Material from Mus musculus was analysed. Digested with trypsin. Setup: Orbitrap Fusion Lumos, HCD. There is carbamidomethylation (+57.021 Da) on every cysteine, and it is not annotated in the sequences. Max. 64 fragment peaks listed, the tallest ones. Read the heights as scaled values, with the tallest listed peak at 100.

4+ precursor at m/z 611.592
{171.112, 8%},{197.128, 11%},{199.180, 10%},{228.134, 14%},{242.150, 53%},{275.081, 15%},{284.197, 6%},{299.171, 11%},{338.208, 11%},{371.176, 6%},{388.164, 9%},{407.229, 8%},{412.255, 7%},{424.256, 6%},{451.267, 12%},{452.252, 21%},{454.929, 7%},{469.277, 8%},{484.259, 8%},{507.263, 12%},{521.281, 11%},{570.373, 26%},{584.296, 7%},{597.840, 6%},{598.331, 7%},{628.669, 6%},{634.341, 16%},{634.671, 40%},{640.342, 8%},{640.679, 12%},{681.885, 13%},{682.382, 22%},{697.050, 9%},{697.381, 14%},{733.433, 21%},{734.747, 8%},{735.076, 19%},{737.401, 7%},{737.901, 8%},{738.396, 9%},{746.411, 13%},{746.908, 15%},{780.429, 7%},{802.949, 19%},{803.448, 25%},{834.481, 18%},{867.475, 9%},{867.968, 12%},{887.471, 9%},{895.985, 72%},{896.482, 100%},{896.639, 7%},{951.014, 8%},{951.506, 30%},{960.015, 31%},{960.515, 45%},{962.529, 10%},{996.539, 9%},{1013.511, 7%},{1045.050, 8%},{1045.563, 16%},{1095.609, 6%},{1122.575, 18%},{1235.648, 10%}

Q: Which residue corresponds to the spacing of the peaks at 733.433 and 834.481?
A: The gap equals 101.048 and corresponds to threonine (T), which has a residue mass of 101.048.

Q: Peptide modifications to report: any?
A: No.

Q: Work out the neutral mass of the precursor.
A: 2442.339 Da, i.e. (m/z − 1.00728) × 4.

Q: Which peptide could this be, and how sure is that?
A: GAILGIQGEIQKICQTYGLRPK
Match confidence: 99%

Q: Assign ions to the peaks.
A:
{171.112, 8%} [int(LG)],{197.128, 11%} [n/a],{199.180, 10%} [n/a],{228.134, 14%} [n/a],{242.150, 53%} [b3],{275.081, 15%} [n/a],{284.197, 6%} [int(ILG)],{299.171, 11%} [int(GIQ)],{338.208, 11%} [n/a],{371.176, 6%} [n/a],{388.164, 9%} [n/a],{407.229, 8%} [n/a],{412.255, 7%} [b5],{424.256, 6%} [n/a],{451.267, 12%} [n/a],{452.252, 21%} [n/a],{454.929, 7%} [n/a],{469.277, 8%} [n/a],{484.259, 8%} [n/a],{507.263, 12%} [n/a],{521.281, 11%} [n/a],{570.373, 26%} [y5],{584.296, 7%} [n/a],{597.840, 6%} [n/a],{598.331, 7%} [n/a],{628.669, 6%} [n/a],{634.341, 16%} [n/a],{634.671, 40%} [n/a],{640.342, 8%} [y16³⁺],{640.679, 12%} [y16³⁺ 13C],{681.885, 13%} [n/a],{682.382, 22%} [y11²⁺],{697.050, 9%} [y18³⁺],{697.381, 14%} [y18³⁺ 13C],{733.433, 21%} [y6],{734.747, 8%} [y19³⁺],{735.076, 19%} [y19³⁺ 13C],{737.401, 7%} [y12-H2O²⁺],{737.901, 8%} [y12-NH3²⁺],{738.396, 9%} [n/a],{746.411, 13%} [y12²⁺],{746.908, 15%} [y12²⁺ 13C],{780.429, 7%} [n/a],{802.949, 19%} [y13²⁺],{803.448, 25%} [y13²⁺ 13C],{834.481, 18%} [y7],{867.475, 9%} [y14²⁺],{867.968, 12%} [n/a],{887.471, 9%} [y15-NH3²⁺],{895.985, 72%} [y15²⁺],{896.482, 100%} [y15²⁺ 13C],{896.639, 7%} [n/a],{951.014, 8%} [y16-H2O²⁺],{951.506, 30%} [y16-NH3²⁺],{960.015, 31%} [y16²⁺],{960.515, 45%} [y16²⁺ 13C],{962.529, 10%} [y8],{996.539, 9%} [n/a],{1013.511, 7%} [n/a],{1045.050, 8%} [y18²⁺],{1045.563, 16%} [n/a],{1095.609, 6%} [n/a],{1122.575, 18%} [y9],{1235.648, 10%} [y10]

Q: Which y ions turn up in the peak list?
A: y5, y6, y7, y8, y9, y10, y11, y12, y13, y14, y15, y16, y18 and y19.

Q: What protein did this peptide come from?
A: Alpha-actinin-3 (Actn3, O88990), residues 579 to 600.

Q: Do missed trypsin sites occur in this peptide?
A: The number of missed sites is 1: after K12.